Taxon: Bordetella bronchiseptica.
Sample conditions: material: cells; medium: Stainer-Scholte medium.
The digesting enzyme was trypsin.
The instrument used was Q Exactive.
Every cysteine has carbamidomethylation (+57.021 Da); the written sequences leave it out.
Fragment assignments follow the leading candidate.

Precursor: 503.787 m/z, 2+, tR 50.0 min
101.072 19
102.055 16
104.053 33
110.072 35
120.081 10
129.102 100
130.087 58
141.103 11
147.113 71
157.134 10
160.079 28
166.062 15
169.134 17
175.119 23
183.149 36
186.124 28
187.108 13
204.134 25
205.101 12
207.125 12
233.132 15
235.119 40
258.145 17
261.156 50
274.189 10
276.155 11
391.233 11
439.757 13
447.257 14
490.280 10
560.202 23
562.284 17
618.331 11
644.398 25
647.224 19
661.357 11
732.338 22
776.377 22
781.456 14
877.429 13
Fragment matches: a2 at 101.072, imm. E at 102.055, imm. H at 110.072, y1-H2O at 129.102, y1-NH3 at 130.087, y1 at 147.113, y2-H2O at 258.145, y2 at 276.155, y7(2+) at 391.233, y8(2+) at 439.757, PHAAL internal at 490.280, b7 at 618.331, y6 at 644.398, y7 at 781.456
Top candidate: GAPHAALLEK
Reliability: firm
Molecular formula: C45H75N13O13
Monoisotopic mass: 1005.5607 Da
Cleavages seen: 6 of 9
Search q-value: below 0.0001
Source protein: Large ribosomal subunit protein uL2 (rplB, Q7WRC2)
Location: 27-36
Protein's organism: Bordetella bronchiseptica
Measured neutral mass: 1005.559 Da
Probably co-isolated: MTDVDSVGGK/2 at m/z 504.74, with y2 at 204.134, y3 at 261.156, y5 at 447.257, y6 at 562.284, y8 at 776.377, y9 at 877.429